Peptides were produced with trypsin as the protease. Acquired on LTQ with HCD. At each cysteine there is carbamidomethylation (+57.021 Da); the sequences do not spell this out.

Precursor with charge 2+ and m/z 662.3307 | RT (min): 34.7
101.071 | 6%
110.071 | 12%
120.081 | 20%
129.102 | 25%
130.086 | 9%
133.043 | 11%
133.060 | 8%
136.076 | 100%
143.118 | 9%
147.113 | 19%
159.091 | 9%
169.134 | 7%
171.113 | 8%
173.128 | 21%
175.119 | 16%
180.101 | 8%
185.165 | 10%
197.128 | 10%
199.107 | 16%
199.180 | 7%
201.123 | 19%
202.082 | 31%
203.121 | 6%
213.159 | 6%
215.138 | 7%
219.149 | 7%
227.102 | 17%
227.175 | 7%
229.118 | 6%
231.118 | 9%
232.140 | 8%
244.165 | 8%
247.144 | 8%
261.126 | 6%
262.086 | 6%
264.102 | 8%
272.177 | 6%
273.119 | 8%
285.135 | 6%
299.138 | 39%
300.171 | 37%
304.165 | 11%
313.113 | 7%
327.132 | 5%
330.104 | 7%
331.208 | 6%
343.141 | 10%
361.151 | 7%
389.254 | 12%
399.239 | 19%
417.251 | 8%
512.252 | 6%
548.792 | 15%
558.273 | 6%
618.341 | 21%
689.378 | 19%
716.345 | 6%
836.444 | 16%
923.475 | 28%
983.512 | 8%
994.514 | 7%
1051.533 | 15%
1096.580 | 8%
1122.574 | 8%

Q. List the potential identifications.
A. SNAGASFAGMVVGR
P(correct): 99%

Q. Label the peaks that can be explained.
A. 202.082: b2, 923.475: y9, 618.341: y6, 120.081: Imm-F, 689.378: y7, 836.444: y8, 175.119: y1, 1051.533: y11, 1122.574: y12, 273.119: b3, 232.140: y2, 313.113: b4-NH3, 994.514: y10, 331.208: y3